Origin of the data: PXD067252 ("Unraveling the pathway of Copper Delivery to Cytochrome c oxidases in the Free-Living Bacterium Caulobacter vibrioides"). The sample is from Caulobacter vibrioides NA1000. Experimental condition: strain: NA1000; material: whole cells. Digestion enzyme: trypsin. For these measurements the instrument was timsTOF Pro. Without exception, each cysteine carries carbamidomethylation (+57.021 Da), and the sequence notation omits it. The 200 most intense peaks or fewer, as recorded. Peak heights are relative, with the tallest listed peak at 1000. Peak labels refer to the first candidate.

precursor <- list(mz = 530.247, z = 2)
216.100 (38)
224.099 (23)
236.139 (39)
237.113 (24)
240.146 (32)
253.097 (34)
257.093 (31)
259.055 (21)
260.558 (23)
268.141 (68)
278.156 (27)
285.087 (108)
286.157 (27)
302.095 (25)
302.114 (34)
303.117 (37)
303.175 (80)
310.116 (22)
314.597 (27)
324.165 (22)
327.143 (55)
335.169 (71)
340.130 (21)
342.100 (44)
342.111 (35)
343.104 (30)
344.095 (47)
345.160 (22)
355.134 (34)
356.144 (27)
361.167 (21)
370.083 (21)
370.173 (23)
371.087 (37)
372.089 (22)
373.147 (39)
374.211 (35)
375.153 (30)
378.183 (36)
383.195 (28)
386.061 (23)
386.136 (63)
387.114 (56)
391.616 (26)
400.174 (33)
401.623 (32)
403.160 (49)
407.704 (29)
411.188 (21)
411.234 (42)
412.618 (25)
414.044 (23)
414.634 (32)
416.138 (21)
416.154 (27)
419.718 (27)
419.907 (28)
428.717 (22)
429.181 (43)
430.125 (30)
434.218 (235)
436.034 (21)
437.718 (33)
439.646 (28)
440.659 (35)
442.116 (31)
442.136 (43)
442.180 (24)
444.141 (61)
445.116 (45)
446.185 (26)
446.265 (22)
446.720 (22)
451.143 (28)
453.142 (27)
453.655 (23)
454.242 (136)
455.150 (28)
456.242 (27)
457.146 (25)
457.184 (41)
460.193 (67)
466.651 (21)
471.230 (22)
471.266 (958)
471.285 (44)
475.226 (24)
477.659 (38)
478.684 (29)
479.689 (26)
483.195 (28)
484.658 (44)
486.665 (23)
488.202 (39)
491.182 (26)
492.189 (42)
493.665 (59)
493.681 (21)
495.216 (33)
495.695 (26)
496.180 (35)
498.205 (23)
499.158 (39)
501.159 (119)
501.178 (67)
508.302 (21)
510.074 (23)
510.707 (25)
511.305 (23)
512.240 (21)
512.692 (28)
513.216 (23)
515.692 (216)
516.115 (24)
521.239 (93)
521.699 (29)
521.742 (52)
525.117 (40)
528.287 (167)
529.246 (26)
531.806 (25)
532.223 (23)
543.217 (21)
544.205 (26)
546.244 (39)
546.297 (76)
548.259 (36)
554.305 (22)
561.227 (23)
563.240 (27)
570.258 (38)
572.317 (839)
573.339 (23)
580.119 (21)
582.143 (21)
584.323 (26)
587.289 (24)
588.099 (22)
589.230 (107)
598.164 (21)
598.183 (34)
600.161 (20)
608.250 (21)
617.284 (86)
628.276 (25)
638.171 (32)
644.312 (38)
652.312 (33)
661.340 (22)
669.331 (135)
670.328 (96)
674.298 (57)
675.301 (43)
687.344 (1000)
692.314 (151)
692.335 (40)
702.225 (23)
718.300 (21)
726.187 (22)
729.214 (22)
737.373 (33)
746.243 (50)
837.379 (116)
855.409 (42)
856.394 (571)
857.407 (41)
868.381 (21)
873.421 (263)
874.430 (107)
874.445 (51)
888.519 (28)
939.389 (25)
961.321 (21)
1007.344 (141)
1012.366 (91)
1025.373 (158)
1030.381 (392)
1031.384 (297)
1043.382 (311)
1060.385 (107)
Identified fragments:
y2 303.175
y3 374.211
y4 471.266
y4++ 236.139
y5 572.317
y6 687.344
y7 873.421
b3 373.147
b5 589.230
y4-NH3 454.242
y5-H2O 554.305
y6-H2O 669.331
y6-H2O++ 335.169
y7-H2O 855.409
y7-NH3 856.394
b3-H2O 355.134
a3 345.160
a5 561.227
precursor-H2O++ 521.239
int. WD 302.114
int. WDT 403.160
precursor-H2O++ 13C 521.742
y6-H2O 13C 670.328
y7 13C 874.430
Peptide call: GEWDTPAQR
Match confidence: 0.99
Other contenders: none
Elemental formula: C45H66N14O16; Intensity explained: 41%; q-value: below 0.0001; Protein match: Transcription-repair-coupling factor (mfd, A0A0H3C9F5); Order not fixed by the main ion series: G1-E2, Q8-R9